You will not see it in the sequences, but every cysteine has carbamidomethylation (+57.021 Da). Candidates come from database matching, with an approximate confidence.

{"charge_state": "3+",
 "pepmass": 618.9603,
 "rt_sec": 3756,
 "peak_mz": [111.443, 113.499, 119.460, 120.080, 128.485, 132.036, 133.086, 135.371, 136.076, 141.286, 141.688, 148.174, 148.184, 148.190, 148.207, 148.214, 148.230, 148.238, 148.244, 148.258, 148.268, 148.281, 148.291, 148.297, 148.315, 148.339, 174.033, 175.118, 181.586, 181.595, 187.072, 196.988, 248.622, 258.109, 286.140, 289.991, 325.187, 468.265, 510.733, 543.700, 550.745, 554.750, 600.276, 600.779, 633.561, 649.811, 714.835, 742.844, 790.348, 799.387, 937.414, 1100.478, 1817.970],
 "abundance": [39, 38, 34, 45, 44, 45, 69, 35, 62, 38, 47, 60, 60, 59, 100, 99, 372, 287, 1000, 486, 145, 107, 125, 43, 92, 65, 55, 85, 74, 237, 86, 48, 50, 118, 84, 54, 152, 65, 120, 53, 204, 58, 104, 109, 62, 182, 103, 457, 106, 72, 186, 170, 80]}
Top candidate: EGALGEVVYFESHFDR [0.99]
PTMs: none; Formula: C84H119N21O27; Matched intensity: 31%; Cleavages seen: 9 of 15; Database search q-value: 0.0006; Precursor neutral mass: 1853.859 Da; Order not shown by the fragments: E1-G2, G5-E6, E11-D15
Peaks accounted for:
m/z 120.080: Imm-F
m/z 136.076: Imm-Y
m/z 175.118: y1
m/z 187.072: b2
m/z 258.109: b3
m/z 286.140: GEV internal
m/z 550.745: y8 2+
m/z 600.276: y9 2+
m/z 600.779: y9 2+ isotope
m/z 649.811: y10 2+
m/z 742.844: y12 2+
m/z 790.348: y6
m/z 799.387: y13 2+
m/z 937.414: y7
m/z 1100.478: y8

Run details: The protease here was trypsin. Spectrometer: Orbitrap Eclipse.